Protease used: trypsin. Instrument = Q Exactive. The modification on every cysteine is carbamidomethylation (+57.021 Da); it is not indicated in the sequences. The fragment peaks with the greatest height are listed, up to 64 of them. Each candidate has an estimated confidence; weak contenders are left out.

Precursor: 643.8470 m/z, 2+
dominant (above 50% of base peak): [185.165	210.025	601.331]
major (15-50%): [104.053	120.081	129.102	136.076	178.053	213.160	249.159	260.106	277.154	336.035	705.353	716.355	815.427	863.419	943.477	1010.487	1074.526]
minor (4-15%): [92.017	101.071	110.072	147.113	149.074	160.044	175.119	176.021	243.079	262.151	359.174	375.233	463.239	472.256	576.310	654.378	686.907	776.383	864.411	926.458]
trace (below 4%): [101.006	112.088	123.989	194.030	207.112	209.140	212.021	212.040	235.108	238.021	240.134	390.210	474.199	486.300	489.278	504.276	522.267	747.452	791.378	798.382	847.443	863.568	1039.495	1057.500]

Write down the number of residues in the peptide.
11 residues long.

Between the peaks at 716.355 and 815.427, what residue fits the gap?
Taking the difference yields 99.072, in agreement with valine (V), residue mass 99.068.

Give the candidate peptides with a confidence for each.
IVMQVDPELSR
Reliability: 0.90
Other possibilities: none close

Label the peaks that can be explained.
101.071 Imm-Q | 104.053 Imm-M | 112.088 Imm-R-NH3 | 175.119 y1 | 185.165 a2 | 213.160 b2 | 260.106 MQ internal | 262.151 y2 | 359.174 VMQ internal | 375.233 y3 | 463.239 y8-H2O²⁺ | 472.256 b4 | 474.199 MQVD internal | 504.276 y4 | 601.331 y5 | 716.355 y6 | 815.427 y7 | 926.458 y8-NH3 | 943.477 y8 | 1057.500 y9-NH3 | 1074.526 y9
Probably co-isolated: YLFSAESVSQR, 2+, precursor 643.82. Ions: 277.154 b2 | 390.210 y3 | 489.278 y4 | 576.310 y5 | 705.353 y6 | 863.419 y8 | 1010.487 y9